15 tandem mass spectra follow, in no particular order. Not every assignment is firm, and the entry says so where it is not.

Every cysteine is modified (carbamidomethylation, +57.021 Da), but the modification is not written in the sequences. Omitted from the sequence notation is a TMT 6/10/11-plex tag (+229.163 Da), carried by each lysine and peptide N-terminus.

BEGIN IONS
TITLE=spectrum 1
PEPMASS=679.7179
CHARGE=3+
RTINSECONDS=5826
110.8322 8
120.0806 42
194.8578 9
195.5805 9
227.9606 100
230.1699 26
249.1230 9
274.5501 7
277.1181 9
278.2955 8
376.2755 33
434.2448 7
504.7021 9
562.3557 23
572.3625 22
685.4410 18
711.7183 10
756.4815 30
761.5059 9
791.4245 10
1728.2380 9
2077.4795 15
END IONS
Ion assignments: 376.2755 [y1]; 562.3557 [y2]; 791.4245 [y4]; 572.3625 [b3]; 685.4410 [b4]; 756.4815 [b5]; 249.1230 [int(FE-CO)]; 277.1181 [int(FE)]; 120.0806 [imm(F)]; 230.1699 [tag ion]
Top hit: LQTLAFETLNDWK - very strong
PTMs: only the fixed ones
Elemental formula: C89[13C]8H151N19[15N]2O26
Precursor mass error: -1.4 ppm
Taxon: Drosophila melanogaster

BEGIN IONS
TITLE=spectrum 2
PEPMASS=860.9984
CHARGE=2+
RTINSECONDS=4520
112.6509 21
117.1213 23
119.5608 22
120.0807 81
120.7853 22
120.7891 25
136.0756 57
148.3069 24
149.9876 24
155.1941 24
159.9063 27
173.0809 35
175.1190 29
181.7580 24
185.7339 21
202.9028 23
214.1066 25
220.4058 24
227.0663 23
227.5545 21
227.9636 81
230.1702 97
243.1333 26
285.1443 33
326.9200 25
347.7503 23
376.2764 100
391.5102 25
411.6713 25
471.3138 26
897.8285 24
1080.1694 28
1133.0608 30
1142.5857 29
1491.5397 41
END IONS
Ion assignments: no assignments
Top hit: no reliable match

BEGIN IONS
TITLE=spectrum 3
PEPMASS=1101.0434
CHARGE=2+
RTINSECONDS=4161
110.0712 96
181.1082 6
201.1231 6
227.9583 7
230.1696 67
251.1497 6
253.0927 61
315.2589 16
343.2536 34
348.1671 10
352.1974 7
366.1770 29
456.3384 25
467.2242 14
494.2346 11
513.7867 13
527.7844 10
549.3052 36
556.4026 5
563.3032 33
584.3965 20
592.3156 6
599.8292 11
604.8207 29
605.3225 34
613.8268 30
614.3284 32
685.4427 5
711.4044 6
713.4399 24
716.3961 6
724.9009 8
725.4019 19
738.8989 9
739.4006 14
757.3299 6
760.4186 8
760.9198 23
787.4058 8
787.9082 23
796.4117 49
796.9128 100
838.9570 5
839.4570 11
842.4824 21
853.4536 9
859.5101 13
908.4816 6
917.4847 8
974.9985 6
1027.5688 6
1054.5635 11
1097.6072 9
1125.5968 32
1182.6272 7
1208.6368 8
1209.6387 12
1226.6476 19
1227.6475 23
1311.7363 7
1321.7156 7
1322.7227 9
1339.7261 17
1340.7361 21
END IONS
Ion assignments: no assignments
Top hit: unidentified

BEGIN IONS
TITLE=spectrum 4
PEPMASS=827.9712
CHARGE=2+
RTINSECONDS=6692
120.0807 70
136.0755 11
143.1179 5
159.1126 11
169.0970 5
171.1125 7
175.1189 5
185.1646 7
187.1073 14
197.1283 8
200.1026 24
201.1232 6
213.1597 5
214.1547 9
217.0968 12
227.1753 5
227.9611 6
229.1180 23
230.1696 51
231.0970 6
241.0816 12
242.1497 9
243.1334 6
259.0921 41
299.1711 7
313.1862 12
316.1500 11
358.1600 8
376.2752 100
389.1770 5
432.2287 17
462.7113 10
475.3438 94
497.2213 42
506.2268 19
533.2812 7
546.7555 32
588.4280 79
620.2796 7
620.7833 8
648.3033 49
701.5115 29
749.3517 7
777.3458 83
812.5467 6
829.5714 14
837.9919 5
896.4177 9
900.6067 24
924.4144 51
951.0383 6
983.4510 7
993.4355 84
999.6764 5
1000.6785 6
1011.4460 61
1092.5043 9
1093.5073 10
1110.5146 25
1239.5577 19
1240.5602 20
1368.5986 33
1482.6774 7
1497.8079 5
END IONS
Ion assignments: 175.1189 [y1]; 120.0807 [imm(F)]; 136.0755 [imm(Y)]; 230.1696 [tag ion]
Top hit: YLSELLQSIGFR - very weak

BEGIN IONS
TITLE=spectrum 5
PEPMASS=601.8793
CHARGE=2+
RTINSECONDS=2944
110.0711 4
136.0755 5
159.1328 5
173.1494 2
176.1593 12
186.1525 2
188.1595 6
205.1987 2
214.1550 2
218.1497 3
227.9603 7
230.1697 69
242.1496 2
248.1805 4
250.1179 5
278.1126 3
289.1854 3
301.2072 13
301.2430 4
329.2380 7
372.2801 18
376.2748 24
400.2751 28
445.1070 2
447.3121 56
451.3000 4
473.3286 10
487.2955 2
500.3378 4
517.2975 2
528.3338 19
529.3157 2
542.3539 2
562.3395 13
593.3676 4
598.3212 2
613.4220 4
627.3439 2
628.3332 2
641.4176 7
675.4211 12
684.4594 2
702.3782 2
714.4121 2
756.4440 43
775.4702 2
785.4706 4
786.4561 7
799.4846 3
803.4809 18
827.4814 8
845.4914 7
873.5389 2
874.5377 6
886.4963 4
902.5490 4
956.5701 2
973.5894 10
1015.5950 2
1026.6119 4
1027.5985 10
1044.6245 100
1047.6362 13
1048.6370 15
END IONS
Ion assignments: no assignments
Top hit: no confident match

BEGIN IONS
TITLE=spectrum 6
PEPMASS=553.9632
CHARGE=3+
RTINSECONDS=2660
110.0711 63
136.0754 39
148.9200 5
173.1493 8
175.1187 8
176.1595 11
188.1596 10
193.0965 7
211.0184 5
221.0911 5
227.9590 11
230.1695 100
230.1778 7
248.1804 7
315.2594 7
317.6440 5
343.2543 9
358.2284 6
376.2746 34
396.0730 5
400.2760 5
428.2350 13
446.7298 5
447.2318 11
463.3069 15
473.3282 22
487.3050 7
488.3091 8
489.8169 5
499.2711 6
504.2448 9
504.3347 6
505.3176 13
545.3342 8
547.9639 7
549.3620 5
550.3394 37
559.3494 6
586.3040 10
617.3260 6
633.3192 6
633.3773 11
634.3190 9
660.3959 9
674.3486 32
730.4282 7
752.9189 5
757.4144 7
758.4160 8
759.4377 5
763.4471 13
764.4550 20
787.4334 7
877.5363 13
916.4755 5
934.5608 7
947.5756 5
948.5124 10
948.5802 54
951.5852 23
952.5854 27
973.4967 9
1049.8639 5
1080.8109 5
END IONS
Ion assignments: 376.2746 [y1]; 463.3069 [y2]; 550.3394 [y3]; 504.2448 [b2]; 617.3260 [b3]; 674.3486 [b4]; 787.4334 [b5]; 916.4755 [b6]; 973.4967 [b7]; 759.4377 [a5]; 547.9639 [p-H2O^3+]; 110.0711 [imm(H)]; 230.1695 [tag ion]
Top hit: CNLGIEGHSSK - strong
PTMs: only the fixed ones
Elemental formula: C64[13C]8H120N18[15N]2O22S
Precursor mass error: -8.3 ppm
Taxon: Drosophila melanogaster

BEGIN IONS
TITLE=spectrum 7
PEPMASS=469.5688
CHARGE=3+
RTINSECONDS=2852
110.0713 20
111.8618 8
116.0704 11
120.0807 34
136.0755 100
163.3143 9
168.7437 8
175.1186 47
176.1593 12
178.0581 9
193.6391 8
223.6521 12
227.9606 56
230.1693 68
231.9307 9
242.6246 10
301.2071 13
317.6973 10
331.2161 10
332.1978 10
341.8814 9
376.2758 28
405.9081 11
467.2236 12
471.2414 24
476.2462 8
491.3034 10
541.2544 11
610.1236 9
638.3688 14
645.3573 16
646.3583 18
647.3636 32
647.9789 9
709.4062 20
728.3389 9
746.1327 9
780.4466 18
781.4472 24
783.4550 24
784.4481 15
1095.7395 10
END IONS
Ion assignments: no assignments
Top hit: unknown

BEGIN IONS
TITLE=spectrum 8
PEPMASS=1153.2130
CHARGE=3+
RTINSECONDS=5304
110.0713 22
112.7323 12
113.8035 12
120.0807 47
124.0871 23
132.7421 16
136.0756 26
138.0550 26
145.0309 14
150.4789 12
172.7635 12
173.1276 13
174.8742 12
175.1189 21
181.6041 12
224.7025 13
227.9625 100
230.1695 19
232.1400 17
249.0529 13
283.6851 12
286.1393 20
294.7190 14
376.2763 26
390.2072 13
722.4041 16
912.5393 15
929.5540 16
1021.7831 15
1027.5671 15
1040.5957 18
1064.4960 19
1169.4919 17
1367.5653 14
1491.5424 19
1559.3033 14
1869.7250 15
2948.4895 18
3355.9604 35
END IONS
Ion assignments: no assignments
Top hit: not identified

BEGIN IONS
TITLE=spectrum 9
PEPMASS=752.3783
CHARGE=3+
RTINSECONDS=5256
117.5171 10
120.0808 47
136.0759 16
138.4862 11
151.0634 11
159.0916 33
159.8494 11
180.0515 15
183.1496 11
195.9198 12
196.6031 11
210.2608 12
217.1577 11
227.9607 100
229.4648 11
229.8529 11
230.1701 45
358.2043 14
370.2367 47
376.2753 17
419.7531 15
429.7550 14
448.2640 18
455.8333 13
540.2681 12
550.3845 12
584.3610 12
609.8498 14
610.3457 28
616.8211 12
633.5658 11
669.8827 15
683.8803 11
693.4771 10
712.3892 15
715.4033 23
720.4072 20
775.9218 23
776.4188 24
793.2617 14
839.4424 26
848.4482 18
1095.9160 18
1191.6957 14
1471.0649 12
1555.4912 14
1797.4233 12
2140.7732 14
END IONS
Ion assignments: no assignments
Top hit: unknown

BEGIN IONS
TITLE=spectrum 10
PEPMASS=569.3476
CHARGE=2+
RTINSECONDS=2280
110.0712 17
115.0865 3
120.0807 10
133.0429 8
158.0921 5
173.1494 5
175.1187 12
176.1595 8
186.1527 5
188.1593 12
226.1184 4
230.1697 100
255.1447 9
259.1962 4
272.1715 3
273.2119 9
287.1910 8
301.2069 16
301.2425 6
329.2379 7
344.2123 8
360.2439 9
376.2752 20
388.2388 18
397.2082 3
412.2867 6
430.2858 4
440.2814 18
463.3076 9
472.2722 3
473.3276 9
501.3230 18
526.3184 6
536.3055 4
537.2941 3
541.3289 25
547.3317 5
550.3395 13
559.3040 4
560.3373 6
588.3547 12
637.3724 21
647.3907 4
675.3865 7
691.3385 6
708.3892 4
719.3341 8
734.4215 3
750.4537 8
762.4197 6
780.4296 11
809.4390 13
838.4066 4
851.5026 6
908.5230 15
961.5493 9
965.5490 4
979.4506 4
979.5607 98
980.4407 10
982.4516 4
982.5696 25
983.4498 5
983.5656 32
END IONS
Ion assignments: 376.2752 [y1]; 463.3076 [y2]; 550.3395 [y3]; 637.3724 [y4]; 750.4537 [y5]; 851.5026 [y6]; 287.1910 [b1]; 388.2388 [b2]; 501.3230 [b3]; 588.3547 [b4]; 675.3865 [b5]; 762.4197 [b6]; 259.1962 [a1]; 360.2439 [a2]; 473.3276 [a3]; 647.3907 [a5]; 734.4215 [a6]; 560.3373 [p-H2O^2+]; 230.1697 [tag ion]
Top hit: GTLSSSK - strong
PTMs: only the fixed ones
Elemental formula: C43[13C]8H90N10[15N]2O16
Precursor mass error: -0.0 ppm
Taxon: Drosophila melanogaster

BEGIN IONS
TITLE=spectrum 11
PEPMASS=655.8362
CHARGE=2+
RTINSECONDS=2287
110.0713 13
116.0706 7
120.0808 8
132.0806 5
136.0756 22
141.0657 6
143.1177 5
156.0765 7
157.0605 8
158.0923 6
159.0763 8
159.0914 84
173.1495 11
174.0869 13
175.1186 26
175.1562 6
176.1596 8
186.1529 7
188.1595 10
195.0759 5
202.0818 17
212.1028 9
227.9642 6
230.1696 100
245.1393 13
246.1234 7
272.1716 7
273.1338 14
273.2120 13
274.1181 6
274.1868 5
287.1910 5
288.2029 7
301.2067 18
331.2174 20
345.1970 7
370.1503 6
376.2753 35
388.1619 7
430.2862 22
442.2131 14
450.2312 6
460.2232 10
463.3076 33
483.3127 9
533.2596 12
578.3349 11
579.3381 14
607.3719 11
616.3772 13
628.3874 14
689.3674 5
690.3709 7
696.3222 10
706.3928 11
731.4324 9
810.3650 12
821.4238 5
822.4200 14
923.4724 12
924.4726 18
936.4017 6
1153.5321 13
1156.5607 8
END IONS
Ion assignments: no assignments
Top hit: unidentified

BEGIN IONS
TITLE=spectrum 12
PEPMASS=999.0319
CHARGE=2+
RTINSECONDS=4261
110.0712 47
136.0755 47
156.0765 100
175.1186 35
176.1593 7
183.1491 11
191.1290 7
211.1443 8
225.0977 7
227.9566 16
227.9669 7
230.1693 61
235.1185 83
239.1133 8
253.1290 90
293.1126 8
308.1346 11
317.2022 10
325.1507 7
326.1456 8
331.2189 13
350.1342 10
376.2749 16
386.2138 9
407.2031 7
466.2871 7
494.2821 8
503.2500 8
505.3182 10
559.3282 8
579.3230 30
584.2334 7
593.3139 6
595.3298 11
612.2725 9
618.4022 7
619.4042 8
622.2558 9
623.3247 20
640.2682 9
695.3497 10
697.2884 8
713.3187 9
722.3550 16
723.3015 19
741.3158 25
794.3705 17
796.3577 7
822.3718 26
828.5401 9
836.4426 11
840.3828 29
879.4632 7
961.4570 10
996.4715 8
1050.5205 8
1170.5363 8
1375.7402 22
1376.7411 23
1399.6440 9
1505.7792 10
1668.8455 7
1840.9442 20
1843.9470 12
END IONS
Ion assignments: 376.2749 [y1]; 505.3182 [y2]; 618.4022 [y3]; 828.5401 [y5]; 317.2022 [b1]; 593.3139 [b3]; 722.3550 [b4]; 230.1693 [tag ion]
Top hit: SFEELCSSPIIEK - moderate

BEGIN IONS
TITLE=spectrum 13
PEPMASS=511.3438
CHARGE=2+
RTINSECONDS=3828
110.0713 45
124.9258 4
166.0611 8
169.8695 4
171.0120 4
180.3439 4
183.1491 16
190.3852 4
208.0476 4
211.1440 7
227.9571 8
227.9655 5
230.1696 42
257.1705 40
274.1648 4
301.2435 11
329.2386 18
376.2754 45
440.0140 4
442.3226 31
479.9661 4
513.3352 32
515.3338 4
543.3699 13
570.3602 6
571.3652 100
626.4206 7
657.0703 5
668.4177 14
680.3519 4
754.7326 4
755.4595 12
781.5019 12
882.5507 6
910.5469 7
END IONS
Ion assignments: no assignments
Top hit: none found

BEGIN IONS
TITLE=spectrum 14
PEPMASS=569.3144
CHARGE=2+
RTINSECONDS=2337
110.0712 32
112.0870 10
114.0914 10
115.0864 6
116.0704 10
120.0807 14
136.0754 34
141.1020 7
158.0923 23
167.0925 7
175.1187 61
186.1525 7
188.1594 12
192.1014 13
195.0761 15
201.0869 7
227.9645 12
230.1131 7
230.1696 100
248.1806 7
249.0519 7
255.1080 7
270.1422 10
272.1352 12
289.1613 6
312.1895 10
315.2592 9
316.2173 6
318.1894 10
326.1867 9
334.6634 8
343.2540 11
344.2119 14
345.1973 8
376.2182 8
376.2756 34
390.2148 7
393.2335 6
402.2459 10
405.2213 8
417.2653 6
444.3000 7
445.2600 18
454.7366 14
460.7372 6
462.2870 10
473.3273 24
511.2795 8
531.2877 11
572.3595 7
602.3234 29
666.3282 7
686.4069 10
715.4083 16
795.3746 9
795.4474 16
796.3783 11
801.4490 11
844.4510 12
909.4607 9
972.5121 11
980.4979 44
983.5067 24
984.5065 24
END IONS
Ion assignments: 175.1187 [y1]; 795.3746 [y6]; 343.2540 [b1]; 444.3000 [b2]; 572.3595 [b3]; 686.4069 [b4]; 158.0923 [y1-NH3]; 315.2592 [a1]; 112.0870 [imm(R-NH3)]; 136.0754 [imm(Y)]; 230.1696 [tag ion]
Top hit: LTQNNYR - weak

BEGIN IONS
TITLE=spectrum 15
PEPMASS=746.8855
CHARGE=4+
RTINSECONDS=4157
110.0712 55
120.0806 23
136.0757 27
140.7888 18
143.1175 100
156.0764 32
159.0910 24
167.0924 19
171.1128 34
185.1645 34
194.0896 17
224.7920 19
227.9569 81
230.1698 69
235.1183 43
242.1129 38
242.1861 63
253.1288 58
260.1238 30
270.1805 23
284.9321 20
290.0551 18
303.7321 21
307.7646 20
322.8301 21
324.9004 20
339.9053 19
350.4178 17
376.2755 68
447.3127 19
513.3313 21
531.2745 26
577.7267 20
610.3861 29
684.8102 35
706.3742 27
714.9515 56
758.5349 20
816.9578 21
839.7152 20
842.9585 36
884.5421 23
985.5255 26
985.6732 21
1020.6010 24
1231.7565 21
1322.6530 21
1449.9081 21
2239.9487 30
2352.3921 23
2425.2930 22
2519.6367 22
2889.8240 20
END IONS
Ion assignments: no assignments
Top hit: no reliable match

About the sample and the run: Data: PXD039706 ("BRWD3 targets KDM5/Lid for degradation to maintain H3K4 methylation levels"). Sample: Drosophila melanogaster. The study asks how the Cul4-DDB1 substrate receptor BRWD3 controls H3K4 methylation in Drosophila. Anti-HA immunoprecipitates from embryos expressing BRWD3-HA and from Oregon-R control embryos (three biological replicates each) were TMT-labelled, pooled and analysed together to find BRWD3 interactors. Conditions of this sample: material: embryos; time: 18-24 h after egg laying; extract: anti-HA immunoprecipitation; mixed conditions: BRWD3-HA IP and Oregon-R control IP, 3 replicates each. Proteolysis was carried out with trypsin. Fragmentation by HCD; spectra measured on Orbitrap Fusion.